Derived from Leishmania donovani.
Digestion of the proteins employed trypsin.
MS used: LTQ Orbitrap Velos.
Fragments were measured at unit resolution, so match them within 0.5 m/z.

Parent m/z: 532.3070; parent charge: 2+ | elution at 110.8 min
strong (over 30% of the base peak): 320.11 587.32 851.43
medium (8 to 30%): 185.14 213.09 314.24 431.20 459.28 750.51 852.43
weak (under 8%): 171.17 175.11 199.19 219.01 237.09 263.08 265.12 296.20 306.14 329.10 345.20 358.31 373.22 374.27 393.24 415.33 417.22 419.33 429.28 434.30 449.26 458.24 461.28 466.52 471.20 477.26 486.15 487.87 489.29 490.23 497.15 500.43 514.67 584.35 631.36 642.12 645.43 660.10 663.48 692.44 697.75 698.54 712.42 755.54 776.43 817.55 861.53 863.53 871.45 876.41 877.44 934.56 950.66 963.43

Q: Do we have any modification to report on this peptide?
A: None to report.

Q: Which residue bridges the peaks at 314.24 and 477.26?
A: They sit 163.02 apart, and that matches tyrosine (Y) (residue mass 163.06).

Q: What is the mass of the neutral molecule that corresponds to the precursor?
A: Result 1062.599 Da; calc: (m/z − 1.00728) × 2.

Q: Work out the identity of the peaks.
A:
175.11,y1 +R
306.14,y2 +M
419.33,y3 +I
490.23,y4 +A
587.32,y5 +P
750.51,y6 +Y
851.43,y7 +T
213.09,b2 +LV
314.24,b3 +T
477.26,b4 +Y
645.43,b6 +PA
296.20,b3-H2O
459.28,b4-H2O
871.45,b8-H2O
185.14,a2
449.26,a4
861.53,a8
852.43,y7 13C

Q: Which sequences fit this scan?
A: {"LVTYPAIMR": "99%"}

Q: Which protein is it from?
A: Aspartate carbamoyltransferase (CGC20_36500, A0A504X1R9), residues 263 to 271 (not unique: other genes encoding it, 2).

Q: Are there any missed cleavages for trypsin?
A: None present.

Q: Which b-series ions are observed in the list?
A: b2, b3, b4 and b6.

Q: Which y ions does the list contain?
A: y1, y2, y3, y4, y5, y6 and y7.